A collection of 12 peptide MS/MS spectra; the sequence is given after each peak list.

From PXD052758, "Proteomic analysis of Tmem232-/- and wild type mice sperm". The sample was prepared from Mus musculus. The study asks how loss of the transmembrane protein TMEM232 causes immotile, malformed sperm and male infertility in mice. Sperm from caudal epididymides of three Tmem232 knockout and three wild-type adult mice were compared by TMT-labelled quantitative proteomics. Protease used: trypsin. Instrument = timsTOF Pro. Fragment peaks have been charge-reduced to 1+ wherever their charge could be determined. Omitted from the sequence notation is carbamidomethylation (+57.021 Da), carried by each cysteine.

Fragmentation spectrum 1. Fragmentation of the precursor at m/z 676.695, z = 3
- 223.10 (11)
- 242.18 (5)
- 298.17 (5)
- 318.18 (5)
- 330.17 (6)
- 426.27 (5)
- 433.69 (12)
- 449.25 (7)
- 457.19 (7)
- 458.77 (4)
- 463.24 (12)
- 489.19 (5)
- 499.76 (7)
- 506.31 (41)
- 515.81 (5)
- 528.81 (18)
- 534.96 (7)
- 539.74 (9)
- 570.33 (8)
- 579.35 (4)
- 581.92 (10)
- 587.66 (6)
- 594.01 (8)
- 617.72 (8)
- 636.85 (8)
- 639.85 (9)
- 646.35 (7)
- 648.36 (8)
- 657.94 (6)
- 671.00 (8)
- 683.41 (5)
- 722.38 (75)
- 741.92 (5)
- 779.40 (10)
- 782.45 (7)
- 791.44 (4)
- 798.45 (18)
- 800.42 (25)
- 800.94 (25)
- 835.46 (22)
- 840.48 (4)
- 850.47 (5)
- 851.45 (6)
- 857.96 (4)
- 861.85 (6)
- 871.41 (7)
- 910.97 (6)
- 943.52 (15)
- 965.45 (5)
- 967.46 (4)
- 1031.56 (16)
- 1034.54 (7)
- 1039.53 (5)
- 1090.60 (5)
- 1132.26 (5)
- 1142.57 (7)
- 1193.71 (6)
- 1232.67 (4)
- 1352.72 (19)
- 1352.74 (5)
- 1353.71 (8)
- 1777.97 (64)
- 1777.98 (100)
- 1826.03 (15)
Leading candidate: SYPSLKPLGSYITDFLAR (confidence 0.90)
Backbone bonds with an ion: 8 of 17 | Observed mass: 2027.063 Da | Residues the ladder does not order: S1-Y2, P3-K6, P7-L8, T13-D14, F15-R18
What each peak is: {"1777.98": "y(16)", "722.38": "y(6)", "506.31": "y(4)", "835.46": "y(7)", "1352.72": "y(12)", "943.52": "b(9)", "499.76": "y(8)^2", "1142.57": "y(10)", "330.17": "b(6)-NH3^2", "426.27": "internal-PSLK"}

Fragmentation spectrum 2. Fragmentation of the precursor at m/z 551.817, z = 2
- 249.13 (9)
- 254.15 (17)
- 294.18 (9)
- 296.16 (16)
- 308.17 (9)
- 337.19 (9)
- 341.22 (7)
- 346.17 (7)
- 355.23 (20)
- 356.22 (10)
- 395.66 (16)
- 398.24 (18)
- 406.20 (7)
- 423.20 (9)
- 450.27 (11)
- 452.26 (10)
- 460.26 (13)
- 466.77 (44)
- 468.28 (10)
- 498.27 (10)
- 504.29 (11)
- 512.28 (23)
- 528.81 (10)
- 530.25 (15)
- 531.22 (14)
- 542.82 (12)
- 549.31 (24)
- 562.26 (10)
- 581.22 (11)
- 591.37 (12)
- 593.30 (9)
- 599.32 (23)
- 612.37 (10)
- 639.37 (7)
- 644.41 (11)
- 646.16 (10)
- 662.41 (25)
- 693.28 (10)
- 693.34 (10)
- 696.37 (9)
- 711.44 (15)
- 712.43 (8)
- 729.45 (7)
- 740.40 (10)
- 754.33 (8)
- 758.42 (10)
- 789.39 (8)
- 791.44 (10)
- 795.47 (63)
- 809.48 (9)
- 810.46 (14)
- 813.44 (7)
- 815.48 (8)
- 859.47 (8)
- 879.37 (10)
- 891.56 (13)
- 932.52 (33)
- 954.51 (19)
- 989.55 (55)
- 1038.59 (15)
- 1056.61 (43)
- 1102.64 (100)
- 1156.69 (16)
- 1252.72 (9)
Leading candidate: LGHGLLAFFK (confidence 0.90)
Backbone bonds with an ion: 5 of 9 | Observed mass: 1101.619 Da | Residues the ladder does not order: G4-L6, A7-F8, F9-K10
What each peak is: {"795.47": "y(7)", "989.55": "y(9)", "466.77": "y(8)^2", "932.52": "y(8)", "512.28": "y(4)", "355.23": "internal-GLLA", "398.24": "y(7)^2", "460.26": "b(5)-H2O", "591.37": "b(6)", "542.82": "prec-H2O^2", "791.44": "b(8)-H2O", "294.18": "y(2)", "809.48": "b(8)", "308.17": "b(3)"}

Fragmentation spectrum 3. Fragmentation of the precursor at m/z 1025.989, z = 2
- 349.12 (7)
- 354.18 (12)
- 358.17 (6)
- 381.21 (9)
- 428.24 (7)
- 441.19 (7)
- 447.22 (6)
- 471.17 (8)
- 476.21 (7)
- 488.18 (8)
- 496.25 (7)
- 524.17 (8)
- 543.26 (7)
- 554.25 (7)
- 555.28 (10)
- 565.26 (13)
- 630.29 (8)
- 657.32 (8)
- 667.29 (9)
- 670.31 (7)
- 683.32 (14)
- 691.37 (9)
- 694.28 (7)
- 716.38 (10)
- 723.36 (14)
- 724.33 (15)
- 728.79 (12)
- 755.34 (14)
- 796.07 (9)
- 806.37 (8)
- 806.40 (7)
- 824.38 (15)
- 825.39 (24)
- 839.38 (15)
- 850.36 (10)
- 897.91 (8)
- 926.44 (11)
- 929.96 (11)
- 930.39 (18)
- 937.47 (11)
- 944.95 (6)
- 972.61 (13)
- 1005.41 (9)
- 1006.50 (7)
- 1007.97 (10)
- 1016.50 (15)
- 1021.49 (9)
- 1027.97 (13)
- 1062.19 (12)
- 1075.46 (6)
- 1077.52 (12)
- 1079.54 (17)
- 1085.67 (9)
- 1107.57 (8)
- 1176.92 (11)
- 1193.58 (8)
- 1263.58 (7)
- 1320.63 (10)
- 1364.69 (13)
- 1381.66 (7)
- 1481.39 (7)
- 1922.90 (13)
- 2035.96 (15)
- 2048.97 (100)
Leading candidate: GAAQGGLDTSNAALTGTMDTAK (confidence 0.90)
Backbone bonds with an ion: 9 of 21 | Observed mass: 2049.963 Da | Residues the ladder does not order: G1-A2, Q4-L7, T9-S10, T15-T17, M18-K22
What each peak is: {"825.39": "y(17)-NH3^2", "1079.54": "y(11)", "824.38": "y(8)", "1922.90": "y(20)", "565.26": "y(5)", "926.44": "y(19)^2", "937.47": "y(9)", "555.28": "b(7)", "806.37": "y(8)-H2O", "1193.58": "y(12)", "670.31": "b(8)", "1381.66": "y(14)", "1263.58": "y(13)-NH3"}

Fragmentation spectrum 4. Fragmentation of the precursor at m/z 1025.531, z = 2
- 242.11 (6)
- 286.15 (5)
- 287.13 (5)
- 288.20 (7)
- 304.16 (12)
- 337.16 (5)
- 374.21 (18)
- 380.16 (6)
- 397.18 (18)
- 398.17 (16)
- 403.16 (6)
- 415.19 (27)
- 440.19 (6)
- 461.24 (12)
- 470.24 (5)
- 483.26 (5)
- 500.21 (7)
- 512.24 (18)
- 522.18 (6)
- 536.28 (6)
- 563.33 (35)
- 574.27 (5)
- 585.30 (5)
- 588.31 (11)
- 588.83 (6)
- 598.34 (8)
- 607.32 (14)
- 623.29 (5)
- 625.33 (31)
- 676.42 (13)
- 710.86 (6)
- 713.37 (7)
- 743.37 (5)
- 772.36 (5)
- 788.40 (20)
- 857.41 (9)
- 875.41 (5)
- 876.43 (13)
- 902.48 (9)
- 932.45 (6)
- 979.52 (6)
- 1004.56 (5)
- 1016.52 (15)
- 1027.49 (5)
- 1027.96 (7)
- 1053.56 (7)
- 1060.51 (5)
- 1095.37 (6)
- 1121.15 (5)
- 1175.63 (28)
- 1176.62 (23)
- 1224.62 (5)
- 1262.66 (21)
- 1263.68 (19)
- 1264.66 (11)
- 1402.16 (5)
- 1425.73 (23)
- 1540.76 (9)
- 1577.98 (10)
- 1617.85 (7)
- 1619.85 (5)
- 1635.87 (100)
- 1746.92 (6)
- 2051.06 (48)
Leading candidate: GTAGQPIYSPCELIQFLR (confidence 0.90)
Backbone bonds with an ion: 8 of 17 | Observed mass: 2049.047 Da | Residues the ladder does not order: G1-Q5, P10-L13, Q15-F16, L17-R18
What each peak is: {"1635.87": "y(13)", "563.33": "y(4)", "625.33": "b(7)", "1175.63": "y(9)", "415.19": "b(5)", "1425.73": "y(11)", "1262.66": "y(10)", "788.40": "b(8)", "512.24": "b(6)", "397.18": "b(5)-H2O", "374.21": "internal-PIY", "398.17": "b(5)-NH3", "1016.52": "prec-H2O^2", "607.32": "b(7)-H2O", "676.42": "y(5)", "461.24": "internal-PIYS", "588.31": "y(9)^2", "857.41": "b(9)-H2O", "713.37": "y(11)^2", "500.21": "internal-PCEL", "1617.85": "y(13)-H2O", "288.20": "y(2)", "1746.92": "y(14)-NH3", "875.41": "b(9)"}

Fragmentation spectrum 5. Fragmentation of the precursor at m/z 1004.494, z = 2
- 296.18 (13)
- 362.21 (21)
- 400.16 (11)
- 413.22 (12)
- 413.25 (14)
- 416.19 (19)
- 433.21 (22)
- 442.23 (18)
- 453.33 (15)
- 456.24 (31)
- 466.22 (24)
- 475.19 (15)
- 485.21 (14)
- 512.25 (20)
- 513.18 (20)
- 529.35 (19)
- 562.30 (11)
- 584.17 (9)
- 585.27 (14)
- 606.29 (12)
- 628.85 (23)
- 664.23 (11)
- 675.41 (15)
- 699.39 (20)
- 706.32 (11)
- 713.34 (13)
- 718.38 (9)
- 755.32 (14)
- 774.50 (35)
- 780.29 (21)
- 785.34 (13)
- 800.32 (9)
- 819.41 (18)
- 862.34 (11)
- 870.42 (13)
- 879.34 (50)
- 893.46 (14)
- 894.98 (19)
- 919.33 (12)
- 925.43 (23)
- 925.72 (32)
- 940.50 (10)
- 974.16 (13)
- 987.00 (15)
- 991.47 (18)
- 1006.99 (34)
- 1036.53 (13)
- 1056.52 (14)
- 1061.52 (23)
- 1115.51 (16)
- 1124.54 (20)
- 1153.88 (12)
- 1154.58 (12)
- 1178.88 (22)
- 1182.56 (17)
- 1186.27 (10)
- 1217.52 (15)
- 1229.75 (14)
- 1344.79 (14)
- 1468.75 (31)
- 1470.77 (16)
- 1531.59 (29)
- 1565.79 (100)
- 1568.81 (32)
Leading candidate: ANGEAPPAFPYWYFLHK (confidence 0.90)
Backbone bonds with an ion: 4 of 16 | Observed mass: 2006.973 Da | Residues the ladder does not order: A1-A5, P7-P10, W12-K17
What each peak is: {"1565.79": "y(12)", "1468.75": "y(11)", "1115.51": "b(11)", "893.46": "y(6)", "1056.52": "y(7)"}

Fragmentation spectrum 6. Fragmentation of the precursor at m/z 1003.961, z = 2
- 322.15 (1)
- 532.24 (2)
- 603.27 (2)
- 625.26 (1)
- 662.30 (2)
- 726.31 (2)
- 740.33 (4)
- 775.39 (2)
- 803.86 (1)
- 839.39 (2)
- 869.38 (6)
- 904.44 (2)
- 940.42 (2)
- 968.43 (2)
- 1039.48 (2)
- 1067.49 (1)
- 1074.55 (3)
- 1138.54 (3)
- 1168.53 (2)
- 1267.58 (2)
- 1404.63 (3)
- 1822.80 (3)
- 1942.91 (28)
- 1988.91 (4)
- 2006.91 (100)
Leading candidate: IASEMAHEAVELTSSEM[+15.9949]R (confidence 0.99)
Backbone bonds with an ion: 12 of 17 | Observed mass: 2005.907 Da | Residues the ladder does not order: I1-A2, S3-E4, S14-E16, M17-R18
What each peak is: {"2006.91": "prec", "869.38": "b(8)", "740.33": "b(7)", "1822.80": "y(16)", "1138.54": "y(10)", "1404.63": "y(12)", "940.42": "b(9)", "726.31": "y(6)", "1039.48": "b(10)", "839.39": "y(7)", "1168.53": "b(11)", "603.27": "b(6)", "775.39": "y(7)-CH4SO", "1267.58": "y(11)", "968.43": "y(8)", "904.44": "y(8)-CH4SO", "662.30": "y(6)-CH4SO", "532.24": "b(5)", "625.26": "y(5)", "803.86": "y(14)^2", "1067.49": "y(9)", "322.15": "y(2)"}

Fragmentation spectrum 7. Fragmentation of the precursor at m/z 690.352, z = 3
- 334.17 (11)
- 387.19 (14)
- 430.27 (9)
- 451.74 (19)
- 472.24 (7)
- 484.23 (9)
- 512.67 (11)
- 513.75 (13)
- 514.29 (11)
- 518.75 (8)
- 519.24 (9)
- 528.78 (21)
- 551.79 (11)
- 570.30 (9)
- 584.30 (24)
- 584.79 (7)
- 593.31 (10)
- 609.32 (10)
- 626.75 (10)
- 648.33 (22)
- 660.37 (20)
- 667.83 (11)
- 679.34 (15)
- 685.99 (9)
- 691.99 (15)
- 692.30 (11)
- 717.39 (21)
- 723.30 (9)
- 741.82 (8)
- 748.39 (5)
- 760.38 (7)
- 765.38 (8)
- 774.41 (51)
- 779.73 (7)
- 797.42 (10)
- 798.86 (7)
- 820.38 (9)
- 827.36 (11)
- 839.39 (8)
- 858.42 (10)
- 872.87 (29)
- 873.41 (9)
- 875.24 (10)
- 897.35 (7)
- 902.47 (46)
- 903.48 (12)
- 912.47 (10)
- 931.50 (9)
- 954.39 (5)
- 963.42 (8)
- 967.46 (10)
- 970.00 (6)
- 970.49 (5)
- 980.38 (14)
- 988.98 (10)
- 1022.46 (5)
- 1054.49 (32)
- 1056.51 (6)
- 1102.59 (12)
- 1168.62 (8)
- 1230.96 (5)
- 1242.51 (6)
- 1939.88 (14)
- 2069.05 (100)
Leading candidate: HALKEEMQSLQGGTEAIAR (confidence 0.90)
Backbone bonds with an ion: 7 of 18 | Observed mass: 2068.034 Da | Residues the ladder does not order: H1-Q8, T14-E15, A16-R19
What each peak is: {"2069.05": "prec", "774.41": "y(8)", "902.47": "y(9)", "1054.49": "b(9)", "584.30": "b(10)^2", "648.33": "b(11)^2", "717.39": "y(7)", "660.37": "y(6)", "451.74": "y(9)^2", "1102.59": "y(11)", "551.79": "y(11)^2", "667.83": "b(12)-H2O^2", "967.46": "b(8)", "519.24": "b(9)-NH3^2", "484.23": "b(8)^2", "820.38": "b(15)^2", "518.75": "b(9)-H2O^2"}

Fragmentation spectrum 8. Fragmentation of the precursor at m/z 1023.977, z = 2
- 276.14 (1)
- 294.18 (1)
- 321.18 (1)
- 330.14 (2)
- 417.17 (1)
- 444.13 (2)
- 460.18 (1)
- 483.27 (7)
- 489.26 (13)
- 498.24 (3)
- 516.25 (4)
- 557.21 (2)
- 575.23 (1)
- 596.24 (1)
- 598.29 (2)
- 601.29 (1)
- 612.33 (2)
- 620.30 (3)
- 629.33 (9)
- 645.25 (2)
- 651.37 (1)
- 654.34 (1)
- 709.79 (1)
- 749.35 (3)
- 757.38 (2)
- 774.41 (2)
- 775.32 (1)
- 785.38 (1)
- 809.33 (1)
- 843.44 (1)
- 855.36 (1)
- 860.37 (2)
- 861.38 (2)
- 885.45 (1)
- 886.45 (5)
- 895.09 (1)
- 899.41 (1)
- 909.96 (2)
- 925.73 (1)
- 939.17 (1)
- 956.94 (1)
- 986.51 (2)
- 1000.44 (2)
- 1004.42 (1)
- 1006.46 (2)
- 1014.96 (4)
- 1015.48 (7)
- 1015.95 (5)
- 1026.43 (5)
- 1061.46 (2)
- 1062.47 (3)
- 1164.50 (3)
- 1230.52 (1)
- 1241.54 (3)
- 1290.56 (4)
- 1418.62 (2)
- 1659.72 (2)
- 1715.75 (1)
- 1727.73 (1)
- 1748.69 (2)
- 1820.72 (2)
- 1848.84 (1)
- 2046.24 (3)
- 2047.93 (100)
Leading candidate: TPMSVLQQTGGSMMDGPGPR (confidence 0.99)
Backbone bonds with an ion: 11 of 19 | Observed mass: 2045.939 Da | Residues the ladder does not order: T1-P2, M3-S4, G11-S12, G16-R20
What each peak is: {"629.33": "b(6)", "483.27": "y(5)", "1014.96": "prec-H2O^2", "1290.56": "y(13)", "516.25": "b(5)", "498.24": "b(5)-H2O", "598.29": "y(6)", "986.51": "b(9)", "1418.62": "y(14)", "860.37": "y(8)", "1061.46": "y(11)", "1004.42": "y(10)", "1848.84": "y(18)", "885.45": "b(8)", "417.17": "b(4)"}

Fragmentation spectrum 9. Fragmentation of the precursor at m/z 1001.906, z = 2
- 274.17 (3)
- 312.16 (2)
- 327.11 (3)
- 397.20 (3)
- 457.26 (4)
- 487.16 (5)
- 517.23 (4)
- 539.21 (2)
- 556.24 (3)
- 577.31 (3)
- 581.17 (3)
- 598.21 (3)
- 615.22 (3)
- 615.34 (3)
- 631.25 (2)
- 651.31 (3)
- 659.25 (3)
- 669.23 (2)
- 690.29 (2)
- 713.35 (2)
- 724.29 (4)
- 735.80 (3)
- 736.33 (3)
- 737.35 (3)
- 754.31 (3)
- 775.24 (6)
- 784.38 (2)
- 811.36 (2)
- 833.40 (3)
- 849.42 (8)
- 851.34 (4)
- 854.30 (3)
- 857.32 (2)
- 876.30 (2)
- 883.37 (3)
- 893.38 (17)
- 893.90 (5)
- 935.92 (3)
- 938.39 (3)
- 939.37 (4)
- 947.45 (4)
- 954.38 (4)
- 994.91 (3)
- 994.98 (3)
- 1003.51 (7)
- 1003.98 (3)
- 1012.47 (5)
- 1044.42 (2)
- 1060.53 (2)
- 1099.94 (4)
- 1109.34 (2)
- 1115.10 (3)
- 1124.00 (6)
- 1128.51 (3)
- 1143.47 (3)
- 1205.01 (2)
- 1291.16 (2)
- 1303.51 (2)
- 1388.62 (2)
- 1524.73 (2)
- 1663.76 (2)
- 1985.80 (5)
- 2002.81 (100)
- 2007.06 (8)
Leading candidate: CGPGDQCTDYLCSNTVR (confidence 0.99)
Backbone bonds with an ion: 8 of 16 | Observed mass: 2001.797 Da | Residues the ladder does not order: C1-G2, P3-D5, C12-R17
What each peak is: {"893.38": "y(15)^2", "849.42": "y(7)", "775.24": "b(7)", "487.16": "b(5)", "1012.47": "y(8)", "615.22": "b(6)", "736.33": "y(6)", "876.30": "b(8)", "1388.62": "y(11)"}

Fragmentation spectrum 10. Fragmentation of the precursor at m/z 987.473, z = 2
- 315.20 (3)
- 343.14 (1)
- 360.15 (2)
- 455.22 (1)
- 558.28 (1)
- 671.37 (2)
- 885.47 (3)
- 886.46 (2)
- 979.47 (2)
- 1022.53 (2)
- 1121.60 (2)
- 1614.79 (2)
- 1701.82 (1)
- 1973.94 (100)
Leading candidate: GSQSIGCYVHDVIQDPAK (confidence 0.90)
Backbone bonds with an ion: 8 of 17 | Observed mass: 1972.931 Da | Residues the ladder does not order: G1-Q3, I5-Y8, D11-V12, Q14-D15, P16-K18
What each peak is: {"1973.94": "prec", "315.20": "y(3)", "885.47": "y(8)", "1022.53": "y(9)", "360.15": "b(4)", "1614.79": "y(14)", "1121.60": "y(10)", "671.37": "y(6)", "558.28": "y(5)", "455.22": "b(5)-H2O", "1701.82": "y(15)"}

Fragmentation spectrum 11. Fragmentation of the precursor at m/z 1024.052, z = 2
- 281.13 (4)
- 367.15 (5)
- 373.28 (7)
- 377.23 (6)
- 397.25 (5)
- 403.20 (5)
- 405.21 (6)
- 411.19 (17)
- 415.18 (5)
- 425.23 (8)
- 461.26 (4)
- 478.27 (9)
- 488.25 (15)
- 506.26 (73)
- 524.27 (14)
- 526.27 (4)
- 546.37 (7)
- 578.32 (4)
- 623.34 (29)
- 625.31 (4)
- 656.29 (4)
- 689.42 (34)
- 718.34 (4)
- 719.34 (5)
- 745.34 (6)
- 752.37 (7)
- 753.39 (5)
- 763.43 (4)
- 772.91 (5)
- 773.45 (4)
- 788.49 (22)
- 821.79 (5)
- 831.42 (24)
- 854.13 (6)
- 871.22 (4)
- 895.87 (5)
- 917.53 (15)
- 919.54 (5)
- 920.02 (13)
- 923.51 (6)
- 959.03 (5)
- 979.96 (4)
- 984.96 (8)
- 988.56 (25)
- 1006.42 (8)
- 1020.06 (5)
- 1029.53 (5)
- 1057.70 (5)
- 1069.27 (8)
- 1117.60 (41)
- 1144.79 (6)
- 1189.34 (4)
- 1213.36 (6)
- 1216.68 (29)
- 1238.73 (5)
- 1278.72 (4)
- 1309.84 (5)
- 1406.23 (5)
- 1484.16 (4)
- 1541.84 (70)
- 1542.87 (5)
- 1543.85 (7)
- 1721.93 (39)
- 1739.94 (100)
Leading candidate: [-17.0265]-QPVPTPDLVEAEVGSTALLK (confidence 0.99)
Backbone bonds with an ion: 11 of 19 | Observed mass: 2046.089 Da | Residues the ladder does not order: Q1-V3, P6-D7, G14-A17, L18-K20
What each peak is: {"1739.94": "y(17)", "506.26": "b(5)", "1541.84": "y(15)", "1117.60": "y(11)", "1721.93": "y(17)-H2O", "689.42": "y(7)", "623.34": "internal-PTPDLV", "1216.68": "y(12)", "988.56": "y(10)", "831.42": "b(8)", "788.49": "y(8)", "411.19": "internal-PTPD", "917.53": "y(9)", "488.25": "b(5)-H2O", "524.27": "internal-PTPDL", "478.27": "a(5)", "373.28": "y(3)", "405.21": "b(4)", "718.34": "b(7)"}

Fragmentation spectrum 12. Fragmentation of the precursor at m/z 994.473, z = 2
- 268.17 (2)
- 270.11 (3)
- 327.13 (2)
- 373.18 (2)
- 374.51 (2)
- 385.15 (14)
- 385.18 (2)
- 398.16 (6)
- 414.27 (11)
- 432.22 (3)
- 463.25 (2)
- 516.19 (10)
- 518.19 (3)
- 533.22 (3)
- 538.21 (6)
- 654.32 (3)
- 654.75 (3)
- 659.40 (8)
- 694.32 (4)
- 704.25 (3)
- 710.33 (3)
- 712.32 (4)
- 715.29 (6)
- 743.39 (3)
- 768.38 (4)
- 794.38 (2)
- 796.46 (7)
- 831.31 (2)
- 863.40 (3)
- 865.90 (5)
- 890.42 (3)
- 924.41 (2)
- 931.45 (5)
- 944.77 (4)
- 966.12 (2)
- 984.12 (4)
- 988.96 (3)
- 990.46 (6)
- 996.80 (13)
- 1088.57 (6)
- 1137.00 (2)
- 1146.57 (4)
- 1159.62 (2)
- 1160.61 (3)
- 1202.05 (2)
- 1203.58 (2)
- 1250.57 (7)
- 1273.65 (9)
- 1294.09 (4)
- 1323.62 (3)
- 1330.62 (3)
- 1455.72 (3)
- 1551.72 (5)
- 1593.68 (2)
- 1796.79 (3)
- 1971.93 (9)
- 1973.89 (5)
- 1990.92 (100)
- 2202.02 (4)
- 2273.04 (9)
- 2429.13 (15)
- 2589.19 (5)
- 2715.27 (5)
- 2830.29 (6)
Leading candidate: [-17.0265]-QCIMQANAEYHQSILAK (confidence 0.90)
Backbone bonds with an ion: 7 of 16 | Observed mass: 1986.931 Da | Residues the ladder does not order: Q1-I3, Q5-A6, E9-Y10, Q12-K17
What each peak is: {"385.15": "b(3)", "516.19": "b(4)", "1273.65": "y(11)", "659.40": "y(6)", "796.46": "y(7)", "1088.57": "y(9)", "715.29": "b(6)", "1455.72": "y(13)-NH3", "1159.62": "y(10)"}